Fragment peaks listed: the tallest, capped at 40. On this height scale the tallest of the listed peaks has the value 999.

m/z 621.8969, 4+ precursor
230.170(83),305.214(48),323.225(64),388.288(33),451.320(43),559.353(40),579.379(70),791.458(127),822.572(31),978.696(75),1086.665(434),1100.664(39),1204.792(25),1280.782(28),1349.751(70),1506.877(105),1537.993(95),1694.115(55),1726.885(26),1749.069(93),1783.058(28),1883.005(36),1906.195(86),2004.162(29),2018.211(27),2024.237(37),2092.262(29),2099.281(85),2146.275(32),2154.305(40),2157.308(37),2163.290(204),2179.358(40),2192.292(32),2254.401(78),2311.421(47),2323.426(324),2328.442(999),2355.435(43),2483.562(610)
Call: IK[+304.2071]K[+304.2071]PEGK[+304.2071]PDQK[+304.2071]
Estimated confidence: 85%
PTMs: a TMTpro tag on K2, a TMTpro tag on K3, a TMTpro tag on K7 and a TMTpro tag on K11
Bonds covered: 5 of 10
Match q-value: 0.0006
From protein: Matrin 3 (Matr3, A0ABK0M5H9)
Protein positions: 477-487
Measured neutral mass: 2483.558 Da
Stretches of unproven order: I1-K3, P4-E5, G6-K7, P8-D9
Fragment matches: 451.320: y1 +K[+304.2071]; 579.379: y2 +Q; 791.458: y4 +PD; 1280.782: y6 +GK[+304.2071]; 1506.877: y8 +PE; 978.696: b3 +IK[+304.2071]K[+304.2071]; 1204.792: b5 +PE; 1694.115: b7 +GK[+304.2071]; 1906.195: b9 +PD; 305.214: intact tag

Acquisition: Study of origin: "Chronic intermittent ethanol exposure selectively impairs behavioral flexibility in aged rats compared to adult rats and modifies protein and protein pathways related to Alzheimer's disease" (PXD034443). The sample was prepared from Rattus norvegicus. Recorded for this sample: material: hippocampus; time: young adult (8 weeks old at start); tmt mix: ethanol gavage and water gavage rats; fraction: 13. Protease for the digest: trypsin. Analysis was carried out on Q Exactive HF.